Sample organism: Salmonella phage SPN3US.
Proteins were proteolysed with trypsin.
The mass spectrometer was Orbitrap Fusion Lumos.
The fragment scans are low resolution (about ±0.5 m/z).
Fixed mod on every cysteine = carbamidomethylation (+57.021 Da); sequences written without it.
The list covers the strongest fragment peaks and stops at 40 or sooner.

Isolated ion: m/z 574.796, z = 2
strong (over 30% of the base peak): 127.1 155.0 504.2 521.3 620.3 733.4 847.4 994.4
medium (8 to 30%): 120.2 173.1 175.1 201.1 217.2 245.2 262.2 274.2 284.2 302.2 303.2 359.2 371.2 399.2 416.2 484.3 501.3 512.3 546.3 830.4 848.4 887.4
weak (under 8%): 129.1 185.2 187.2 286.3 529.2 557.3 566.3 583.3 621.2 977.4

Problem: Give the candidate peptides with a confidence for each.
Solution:
1. GPFNLVW[Dioxidation]QR | good, 90%

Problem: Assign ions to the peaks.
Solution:
120.2,Imm-F
127.1,a2
155.0,b2
175.1,y1
274.2,a3
284.2,b3-H2O
286.3,y2-NH3
302.2,b3
303.2,y2
399.2,b4-NH3
416.2,b4
501.3,a5
504.2,y3-NH3
512.3,b5-NH3
521.3,y3
529.2,b5
546.3,y8^2
620.3,y4
621.2,y4 13C
733.4,y5
830.4,y6-NH3
847.4,y6
848.4,y6 13C
977.4,y7-NH3
994.4,y7